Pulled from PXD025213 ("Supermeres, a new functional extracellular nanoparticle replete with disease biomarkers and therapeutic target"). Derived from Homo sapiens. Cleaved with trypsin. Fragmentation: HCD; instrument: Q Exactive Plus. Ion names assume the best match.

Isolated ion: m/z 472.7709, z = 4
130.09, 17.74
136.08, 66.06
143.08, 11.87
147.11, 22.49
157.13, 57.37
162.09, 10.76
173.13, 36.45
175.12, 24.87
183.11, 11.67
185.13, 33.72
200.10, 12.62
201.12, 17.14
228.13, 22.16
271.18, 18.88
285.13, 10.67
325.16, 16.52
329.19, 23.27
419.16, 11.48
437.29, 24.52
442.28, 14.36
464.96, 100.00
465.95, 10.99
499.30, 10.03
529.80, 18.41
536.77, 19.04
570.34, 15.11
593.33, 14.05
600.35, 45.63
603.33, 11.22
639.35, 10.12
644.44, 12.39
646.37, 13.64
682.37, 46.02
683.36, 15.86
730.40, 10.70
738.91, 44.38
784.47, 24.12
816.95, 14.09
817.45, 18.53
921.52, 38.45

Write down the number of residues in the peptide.
The peptide has 18 residues.

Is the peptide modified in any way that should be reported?
No modification to report.

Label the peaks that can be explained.
y1 175.12, y3 329.19, y4 442.28, y5 570.34, y7 784.47, y8 921.52, y9++ 529.80, y12++ 682.37, y13++ 738.91, y15++ 816.95, b2 185.13, b12++ 603.33, a2 157.13, int AAG 200.10, int AGV 228.13, y15++ isotope 817.45

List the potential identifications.
LAAGVLSAFHHTLQLGPR
Confidence: 99%

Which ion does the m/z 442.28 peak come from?
mz=442.28; ion=y4; description=the last 4 residues (LGPR), charge 1+